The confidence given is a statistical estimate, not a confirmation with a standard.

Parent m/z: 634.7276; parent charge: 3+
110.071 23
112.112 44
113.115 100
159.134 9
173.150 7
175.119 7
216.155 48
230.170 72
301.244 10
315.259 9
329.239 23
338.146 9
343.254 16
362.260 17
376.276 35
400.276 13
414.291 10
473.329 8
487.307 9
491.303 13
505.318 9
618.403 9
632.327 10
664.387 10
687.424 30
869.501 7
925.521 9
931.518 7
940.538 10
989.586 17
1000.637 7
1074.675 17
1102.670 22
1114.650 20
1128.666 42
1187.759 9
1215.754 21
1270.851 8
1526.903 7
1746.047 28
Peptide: (+229.16)-MGVDK(+229.16)IIPVDK(+229.16) 99%
Mods: a TMT 6/10/11-plex tag on the N-terminus, a TMT 6/10/11-plex tag on K5 and a TMT 6/10/11-plex tag on K11
Monoisotopic mass: 1901.1628 Da
Mass error: -1.0 ppm
Matched intensity: 33%
Cleavages seen: 6 of 10
Protein match: Microtubule-associated protein RP/EB family member 1 (MAPRE1, Q15691)
Taxon: Homo sapiens
Measured neutral mass: 1901.161 Da
Residues the ladder does not order: M1-D4, P8-V9
Annotation:
110.071 23 unknown
112.112 44 unknown
113.115 100 unknown
159.134 9 unknown
173.150 7 unknown
175.119 7 unknown
216.155 48 unknown
230.170 72 tag ion
301.244 10 unknown
315.259 9 unknown
329.239 23 unknown
338.146 9 unknown
343.254 16 unknown
362.260 17 unknown
376.276 35 y1
400.276 13 unknown
414.291 10 unknown
473.329 8 unknown
487.307 9 unknown
491.303 13 y2
505.318 9 unknown
618.403 9 unknown
632.327 10 b4
664.387 10 unknown
687.424 30 y4
869.501 7 unknown
925.521 9 unknown
931.518 7 unknown
940.538 10 unknown
989.586 17 b5
1000.637 7 unknown
1074.675 17 a6
1102.670 22 b6
1114.650 20 unknown
1128.666 42 unknown
1187.759 9 a7
1215.754 21 b7
1270.851 8 y7
1526.903 7 b10
1746.047 28 unknown

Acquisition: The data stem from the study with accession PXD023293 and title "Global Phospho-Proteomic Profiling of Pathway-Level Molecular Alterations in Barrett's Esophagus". Sample organism: Homo sapiens. Conditions of this sample: material: esophageal biopsy; multiplexed: Barrett's esophagus, paired adjacent normal and non-Barrett's control biopsies. Digestion: trypsin. Instrument = Q Exactive HF-X. Where isotope peaks gave a fragment's charge, it was converted to its singly charged m/z.